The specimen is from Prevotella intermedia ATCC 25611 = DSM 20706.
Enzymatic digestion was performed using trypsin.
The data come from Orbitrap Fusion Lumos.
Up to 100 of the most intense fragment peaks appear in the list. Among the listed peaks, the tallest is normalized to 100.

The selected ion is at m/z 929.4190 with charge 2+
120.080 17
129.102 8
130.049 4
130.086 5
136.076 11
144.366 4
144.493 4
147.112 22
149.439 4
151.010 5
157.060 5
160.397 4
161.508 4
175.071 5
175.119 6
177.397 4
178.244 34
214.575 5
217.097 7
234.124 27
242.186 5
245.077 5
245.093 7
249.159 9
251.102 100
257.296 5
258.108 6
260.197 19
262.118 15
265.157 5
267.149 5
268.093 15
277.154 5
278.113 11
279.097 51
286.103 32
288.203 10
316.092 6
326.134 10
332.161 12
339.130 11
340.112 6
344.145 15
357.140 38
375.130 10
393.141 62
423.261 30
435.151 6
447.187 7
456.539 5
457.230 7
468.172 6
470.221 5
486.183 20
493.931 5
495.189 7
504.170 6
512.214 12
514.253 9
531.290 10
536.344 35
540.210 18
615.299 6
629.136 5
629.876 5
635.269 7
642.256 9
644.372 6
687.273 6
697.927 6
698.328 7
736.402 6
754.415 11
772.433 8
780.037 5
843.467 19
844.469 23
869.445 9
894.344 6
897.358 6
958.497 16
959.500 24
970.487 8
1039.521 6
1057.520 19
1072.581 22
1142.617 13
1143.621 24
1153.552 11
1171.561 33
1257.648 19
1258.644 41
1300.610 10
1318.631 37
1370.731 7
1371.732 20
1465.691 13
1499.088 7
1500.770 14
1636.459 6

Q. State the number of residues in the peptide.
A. It contains 14 residues.

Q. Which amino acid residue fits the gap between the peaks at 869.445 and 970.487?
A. gap=101.042; residue=threonine (T); residue mass=101.048

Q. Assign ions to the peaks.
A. y1+ at 147.11; y2+ at 260.20; y3+ at 423.26; y4+ at 536.34; y5+ at 754.42; y6+ at 869.45; y7+ at 970.49; y8+ at 1057.52; y9+ at 1171.56; y10+ at 1318.63; y11+ at 1465.69; b2+ at 279.10; b3+ at 393.14; b4+ at 540.21; b5+ at 687.27; y1-H2O+ at 129.10; y1-NH3+ at 130.09; y2-H2O+ at 242.19; y9-H2O+ at 1153.55; y10-H2O+ at 1300.61; b3-H2O+ at 375.13; a2+ at 251.10; a4+ at 512.21; internal NF-CO at 234.12; internal LY-CO at 249.16; internal NF at 262.12; internal LY at 277.15; internal YN at 278.11; internal W(diox)L at 332.16; internal TDW(diox) at 435.15; internal DW(diox)L at 447.19; F immonium at 120.08; Y immonium at 136.08

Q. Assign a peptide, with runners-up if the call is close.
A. DYNFFNSTDW(diox)LYLK, fairly confident, 90%

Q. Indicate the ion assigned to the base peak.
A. Peak at m/z 251.102, assigned a2+: the first 2 residues (DY), charge 1+, minus CO.

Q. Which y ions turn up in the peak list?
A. y1, y2, y3, y4, y5, y6, y7, y8, y9, y10 and y11.